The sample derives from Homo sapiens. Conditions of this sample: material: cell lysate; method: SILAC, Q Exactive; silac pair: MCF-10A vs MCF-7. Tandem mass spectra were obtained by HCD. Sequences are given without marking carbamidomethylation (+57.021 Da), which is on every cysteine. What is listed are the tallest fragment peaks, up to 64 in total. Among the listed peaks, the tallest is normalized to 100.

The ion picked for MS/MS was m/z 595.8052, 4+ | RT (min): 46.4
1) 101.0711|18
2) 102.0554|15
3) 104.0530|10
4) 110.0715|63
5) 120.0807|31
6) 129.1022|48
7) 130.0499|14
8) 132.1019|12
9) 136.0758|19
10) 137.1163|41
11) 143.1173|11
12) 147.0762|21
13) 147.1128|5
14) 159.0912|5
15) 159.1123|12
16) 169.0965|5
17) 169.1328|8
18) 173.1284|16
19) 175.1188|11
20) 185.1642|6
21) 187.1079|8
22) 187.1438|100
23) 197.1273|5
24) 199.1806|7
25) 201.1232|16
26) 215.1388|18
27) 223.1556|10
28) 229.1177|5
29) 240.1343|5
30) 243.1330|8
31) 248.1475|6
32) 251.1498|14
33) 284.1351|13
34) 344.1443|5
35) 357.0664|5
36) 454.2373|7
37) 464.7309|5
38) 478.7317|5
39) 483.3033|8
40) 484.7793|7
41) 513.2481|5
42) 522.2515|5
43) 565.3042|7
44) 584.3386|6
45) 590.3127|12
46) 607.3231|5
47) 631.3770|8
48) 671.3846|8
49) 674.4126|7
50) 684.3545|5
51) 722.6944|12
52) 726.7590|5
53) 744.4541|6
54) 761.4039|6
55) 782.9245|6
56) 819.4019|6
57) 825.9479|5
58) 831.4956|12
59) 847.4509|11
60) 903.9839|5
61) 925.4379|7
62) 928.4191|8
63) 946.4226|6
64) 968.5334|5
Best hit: TIDDLEEKLAQAKEENVGLHQ, 90%
Elemental formula: C101H166N28O38
Calculated monoisotopic mass: 2379.1918 Da
Mass error: -0.0 ppm
Share of listed intensity explained: 41%
Bonds covered: 8 of 20
Protein match: Tropomyosin alpha-4 chain (TPM4, P67936)
Residues: 216-236
Organism: Homo sapiens
Measured neutral mass: 2379.192 Da
Fragment ions:
imm Q: 101.07
imm E: 102.06
imm H: 110.07
y1-NH3: 130.05
y1: 147.08
a2: 187.14
b2-H2O: 197.13
b2: 215.14
y2: 284.14
int. IDD: 344.14
y4: 454.24
y15+++: 565.30
y18+++: 684.35
y19+++: 722.69
y14++: 782.92
y15++: 847.45
y8: 925.44